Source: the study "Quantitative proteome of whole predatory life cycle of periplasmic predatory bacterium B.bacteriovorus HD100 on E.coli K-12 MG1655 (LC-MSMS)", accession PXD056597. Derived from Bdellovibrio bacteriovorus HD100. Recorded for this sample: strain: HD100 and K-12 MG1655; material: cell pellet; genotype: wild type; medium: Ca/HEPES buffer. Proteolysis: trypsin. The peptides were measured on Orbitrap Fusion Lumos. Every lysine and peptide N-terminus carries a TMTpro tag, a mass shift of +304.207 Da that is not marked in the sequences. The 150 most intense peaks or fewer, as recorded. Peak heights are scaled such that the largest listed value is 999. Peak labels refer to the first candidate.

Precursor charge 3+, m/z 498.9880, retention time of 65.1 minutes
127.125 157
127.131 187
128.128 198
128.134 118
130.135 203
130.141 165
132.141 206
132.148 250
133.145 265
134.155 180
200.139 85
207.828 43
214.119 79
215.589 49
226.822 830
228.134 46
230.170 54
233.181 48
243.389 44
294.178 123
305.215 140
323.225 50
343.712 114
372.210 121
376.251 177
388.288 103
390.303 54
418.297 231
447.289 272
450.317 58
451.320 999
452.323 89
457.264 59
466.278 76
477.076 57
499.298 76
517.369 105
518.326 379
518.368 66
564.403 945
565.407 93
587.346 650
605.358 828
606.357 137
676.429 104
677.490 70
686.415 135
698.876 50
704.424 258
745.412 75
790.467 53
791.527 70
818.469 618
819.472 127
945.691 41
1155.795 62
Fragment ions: 451.320 -> y1 +K, 564.403 -> y2 +L, 677.490 -> y3 +I, 791.527 -> y4 +N, 376.251 -> b1 +A, 447.289 -> b2 +A, 518.326 -> b3 +A, 605.358 -> b4 +S, 704.424 -> b5 +V, 818.469 -> b6 +N, 587.346 -> b4-H2O, 686.415 -> b5-H2O, 676.429 -> a5, 200.139 -> internal NI-CO, 214.119 -> internal VN, 228.134 -> internal NI, 305.215 -> cleaved tag, 127.125 -> reporter, 127.131 -> reporter, 128.128 -> reporter, 128.134 -> reporter, 130.135 -> reporter, 130.141 -> reporter, 132.141 -> reporter, 132.148 -> reporter, 133.145 -> reporter, 134.155 -> reporter, 452.323 -> y1 isotope, 565.407 -> y2 isotope, 606.357 -> b4 isotope, 819.472 -> b6 isotope
Best candidate: AAASVNILK (99%)
Modifications: only the fixed ones
Error: -0.3 ppm
Share of listed intensity explained: 76%
Bond coverage: 8 of 8
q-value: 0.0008
Protein: Probable chemoreceptor glutamine deamidase CheD (cheB, Q6MQ99)
Species: Bdellovibrio bacteriovorus
Precursor neutral mass: 1493.942 Da